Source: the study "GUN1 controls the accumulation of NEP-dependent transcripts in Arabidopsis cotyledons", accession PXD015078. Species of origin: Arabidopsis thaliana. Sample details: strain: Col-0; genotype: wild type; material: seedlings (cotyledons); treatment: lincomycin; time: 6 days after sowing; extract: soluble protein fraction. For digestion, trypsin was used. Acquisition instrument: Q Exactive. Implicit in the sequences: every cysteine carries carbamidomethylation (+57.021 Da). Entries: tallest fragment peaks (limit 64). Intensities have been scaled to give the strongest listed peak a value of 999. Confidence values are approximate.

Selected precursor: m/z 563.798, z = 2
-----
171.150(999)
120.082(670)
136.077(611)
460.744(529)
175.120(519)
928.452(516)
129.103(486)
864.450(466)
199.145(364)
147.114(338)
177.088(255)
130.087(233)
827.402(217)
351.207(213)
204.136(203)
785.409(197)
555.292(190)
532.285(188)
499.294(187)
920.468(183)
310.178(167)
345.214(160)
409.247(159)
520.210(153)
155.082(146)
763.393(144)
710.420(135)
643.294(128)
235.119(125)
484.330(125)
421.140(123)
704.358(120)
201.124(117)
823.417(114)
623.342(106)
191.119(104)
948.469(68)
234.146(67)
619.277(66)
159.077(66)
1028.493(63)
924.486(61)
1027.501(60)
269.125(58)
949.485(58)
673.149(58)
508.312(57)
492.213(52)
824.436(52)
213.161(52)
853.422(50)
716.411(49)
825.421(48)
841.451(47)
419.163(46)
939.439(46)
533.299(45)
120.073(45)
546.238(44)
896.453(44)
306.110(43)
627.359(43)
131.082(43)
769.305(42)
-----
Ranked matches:
* VVTGM[Oxidation]DVVYK 99%
Molecular formula: C50H83N11O16S; Calculated mass: 1125.5740 Da; Explained intensity: 46%; Bond coverage: 7 of 9; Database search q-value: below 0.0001; Measured neutral mass: 1125.581 Da; Order not shown by the fragments: G4-M5
Fragment annotation: 171.15 a2, 136.08 Y immonium, 928.45 y8, 129.10 y1-H2O, 864.45 y8-CH4SO, 199.15 b2, 147.11 y1, 130.09 y1-NH3, 827.40 y7, 555.29 p-NH3++, 310.18 y2, 409.25 y3, 421.14 internal-TGM[Oxidation]D, 623.34 y5, 619.28 b6, 508.31 y4, 419.16 internal-GM[Oxidation]DV